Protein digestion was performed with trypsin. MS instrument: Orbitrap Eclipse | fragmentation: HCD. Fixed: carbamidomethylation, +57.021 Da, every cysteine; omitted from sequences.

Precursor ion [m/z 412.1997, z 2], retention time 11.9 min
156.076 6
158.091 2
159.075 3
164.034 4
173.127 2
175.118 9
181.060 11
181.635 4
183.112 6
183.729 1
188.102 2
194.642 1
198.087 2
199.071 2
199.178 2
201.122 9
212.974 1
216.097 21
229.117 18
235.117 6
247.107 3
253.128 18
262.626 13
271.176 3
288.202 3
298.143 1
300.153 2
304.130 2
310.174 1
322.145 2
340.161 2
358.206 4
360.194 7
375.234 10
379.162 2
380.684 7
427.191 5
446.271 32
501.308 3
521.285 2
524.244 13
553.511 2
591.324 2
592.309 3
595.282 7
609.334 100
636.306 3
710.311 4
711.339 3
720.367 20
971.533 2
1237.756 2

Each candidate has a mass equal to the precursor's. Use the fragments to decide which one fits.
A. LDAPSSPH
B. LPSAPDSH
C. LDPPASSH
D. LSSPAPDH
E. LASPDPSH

A, that is, LDAPSSPH.

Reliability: near certain
Peak assignments:
156.076,y1
201.122,a2
229.117,b2
235.117,y2-H2O
253.128,y2
262.626,y5²⁺
298.143,y6²⁺
300.153,b3
322.145,y3-H2O
340.161,y3
427.191,y4
524.244,y5
595.282,y6
710.311,y7